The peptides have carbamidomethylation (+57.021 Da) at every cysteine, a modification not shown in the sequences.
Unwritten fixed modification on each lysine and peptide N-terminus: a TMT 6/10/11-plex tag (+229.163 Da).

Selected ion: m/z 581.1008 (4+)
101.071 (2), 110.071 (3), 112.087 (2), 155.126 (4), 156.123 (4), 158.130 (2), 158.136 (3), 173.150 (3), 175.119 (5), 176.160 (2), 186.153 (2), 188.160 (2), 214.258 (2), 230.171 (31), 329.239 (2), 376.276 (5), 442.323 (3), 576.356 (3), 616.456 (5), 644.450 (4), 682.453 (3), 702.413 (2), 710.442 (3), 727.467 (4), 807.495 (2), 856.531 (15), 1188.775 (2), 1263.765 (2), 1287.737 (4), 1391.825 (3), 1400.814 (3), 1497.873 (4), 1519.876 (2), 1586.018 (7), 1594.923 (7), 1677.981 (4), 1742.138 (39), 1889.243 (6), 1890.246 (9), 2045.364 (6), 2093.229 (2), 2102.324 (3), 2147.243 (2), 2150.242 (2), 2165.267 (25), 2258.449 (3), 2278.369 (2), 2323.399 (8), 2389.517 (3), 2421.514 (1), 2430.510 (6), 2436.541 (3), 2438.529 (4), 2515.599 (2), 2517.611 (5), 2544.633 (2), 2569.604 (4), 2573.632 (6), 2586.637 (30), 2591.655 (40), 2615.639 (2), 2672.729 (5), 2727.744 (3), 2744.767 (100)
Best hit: VIERPPLTQQQAAQKR
Confidence: 90%
Elemental formula: C96[13C]8H179N29[15N]2O28 | Calculated monoisotopic mass: 2320.3745 Da | Matched intensity: 16% | Bonds covered: 10 of 15 | Protein: Nucleolar protein 8 (NOL8, Q76FK4) | Species: Homo sapiens | Measured neutral mass: 2320.374 Da
Assignments:
101.071: imm. Q
112.087: imm. R-NH3
175.119: y1
230.171: intact tag
329.239: b1
442.323: b2
710.442: b4-NH3
727.467: b4
807.495: b5-NH3
1263.765: b9
1287.737: y9
1391.825: b10
1400.814: y10
1497.873: y11
1519.876: b11
1594.923: y12

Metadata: Sample species: Homo sapiens. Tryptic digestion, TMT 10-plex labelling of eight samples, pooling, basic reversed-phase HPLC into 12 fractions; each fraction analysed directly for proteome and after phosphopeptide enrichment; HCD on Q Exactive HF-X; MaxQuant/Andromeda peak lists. Conditions of this sample: strain: iPSC line with NKX2-1 GFP and SFTPC tdTomato reporters; material: iPSC-derived alveolar epithelial type 2 cells; genotype: doxycycline-inducible KRAS G12D in AAVS1; extract: whole proteome; tmt mix: doxycycline vs vehicle. Proteins were cut into peptides with trypsin. Which instrument? Q Exactive HF-X. Where isotope peaks gave a fragment's charge, it was converted to its singly charged m/z.